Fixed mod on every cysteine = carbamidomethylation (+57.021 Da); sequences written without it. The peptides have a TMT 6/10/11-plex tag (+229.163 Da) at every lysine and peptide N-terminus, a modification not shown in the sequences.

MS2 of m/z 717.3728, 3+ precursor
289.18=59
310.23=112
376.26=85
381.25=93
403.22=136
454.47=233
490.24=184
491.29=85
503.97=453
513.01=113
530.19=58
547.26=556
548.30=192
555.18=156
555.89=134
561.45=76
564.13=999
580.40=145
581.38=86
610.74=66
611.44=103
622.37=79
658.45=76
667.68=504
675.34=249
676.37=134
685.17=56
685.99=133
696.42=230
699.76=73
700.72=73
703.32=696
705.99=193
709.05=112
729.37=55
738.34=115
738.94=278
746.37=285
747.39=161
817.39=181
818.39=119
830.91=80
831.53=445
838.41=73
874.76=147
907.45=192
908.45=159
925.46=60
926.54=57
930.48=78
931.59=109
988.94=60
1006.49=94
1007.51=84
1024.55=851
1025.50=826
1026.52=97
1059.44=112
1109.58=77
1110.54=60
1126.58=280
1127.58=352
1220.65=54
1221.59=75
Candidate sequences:
- QTYSESVPVIAAQGSNNR: 99%
Mods: only the fixed ones
Elemental formula: C88[13C]4H149N26[15N]O32
Source protein: Centrosomal protein of 120 kDa (CEP120, Q8N960)
Residues: 575-592
Species: Homo sapiens
Measured neutral mass: 2149.097 Da
Peak identities: y2 (289.18) | y3 (403.22) | y4 (490.24) | y5 (547.26) | y6 (675.34) | y7 (746.37) | y8 (817.39) | y9 (930.48) | y11 (1126.58) | y11++ (564.13) | b3 (622.37) | b5 (838.41) | b6 (925.46) | b7 (1024.55) | b9 (1220.65) | b9++ (610.74) | b10++ (667.68) | b11++ (703.32) | b12++ (738.34) | b14++ (830.91) | b15++ (874.76) | b16++ (931.59) | y5-NH3 (530.19) | y11-NH3 (1109.58) | b6-H2O (907.45) | b7-H2O (1006.49) | y5 13C (548.30) | y6 13C (676.37) | y7 13C (747.39) | y8 13C (818.39) | y11-NH3 13C (1110.54)

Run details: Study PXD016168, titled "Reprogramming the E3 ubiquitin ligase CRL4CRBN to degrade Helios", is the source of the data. This sample is of Homo sapiens origin. Sample conditions: run type: fraction series; strain: Jurkat; material: cells; health: T-cell acute lymphoblastic leukemia cell line; time: 4 hours; tmt channels: vehicle (DMSO) x3, ALV1 1 µM, ALV2 1 µM; fraction: 6. Cleavage enzyme: trypsin. Setup: Orbitrap Fusion Lumos, CID. Fragment tolerance: 0.5 m/z.